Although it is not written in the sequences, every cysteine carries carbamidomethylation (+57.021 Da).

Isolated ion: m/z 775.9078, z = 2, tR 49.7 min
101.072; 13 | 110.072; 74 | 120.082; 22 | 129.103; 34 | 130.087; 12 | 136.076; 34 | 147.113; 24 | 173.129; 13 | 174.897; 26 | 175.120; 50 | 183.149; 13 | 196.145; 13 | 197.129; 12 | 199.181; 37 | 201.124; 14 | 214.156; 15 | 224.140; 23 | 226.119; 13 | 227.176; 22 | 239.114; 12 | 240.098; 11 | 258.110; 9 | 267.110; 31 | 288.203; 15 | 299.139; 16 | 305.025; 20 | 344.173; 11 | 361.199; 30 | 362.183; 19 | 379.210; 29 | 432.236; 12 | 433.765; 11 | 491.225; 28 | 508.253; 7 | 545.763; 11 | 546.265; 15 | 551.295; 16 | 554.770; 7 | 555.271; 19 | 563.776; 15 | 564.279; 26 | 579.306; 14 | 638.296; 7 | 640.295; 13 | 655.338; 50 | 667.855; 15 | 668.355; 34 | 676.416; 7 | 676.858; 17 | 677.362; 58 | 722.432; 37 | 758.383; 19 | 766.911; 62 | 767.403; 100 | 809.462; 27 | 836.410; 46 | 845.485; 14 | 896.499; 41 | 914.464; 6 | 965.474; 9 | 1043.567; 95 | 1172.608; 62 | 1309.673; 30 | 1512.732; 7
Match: QLHEFSSPSHLLR (prob. 99%)
PTMs: none | Elemental formula: C69H107N21O20 | Precursor mass error: +0.6 ppm | Bonds covered: 8 of 12 | Protein: Tumor protein 63 (TP63, Q9H3D4) | Taxon: Homo sapiens | Measured neutral mass: 1549.801 Da
Labelled peaks: 101.072 = a1, 110.072 = imm(H), 120.082 = imm(F), 175.120 = y1, 199.181 = int LL-CO, 214.156 = a2, 224.140 = b2-H2O, 227.176 = int LL, 239.114 = int HE-CO, 267.110 = int HE, 288.203 = y2, 361.199 = b3-H2O, 362.183 = b3-NH3, 379.210 = b3, 491.225 = b4-NH3, 508.253 = b4, 638.296 = b5-NH3, 655.338 = y11++, 722.432 = y6, 766.911 = p-H2O++, 767.403 = p-NH3++, 809.462 = y7, 896.499 = y8, 1043.567 = y9, 1172.608 = y10, 1309.673 = y11

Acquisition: The specimen is from Homo sapiens. Conditions of this sample: material: bladder tissue; method: LC-MS/MS, Q Exactive HF. The protein sample was treated with trypsin for digestion. Which fragmentation method? HCD.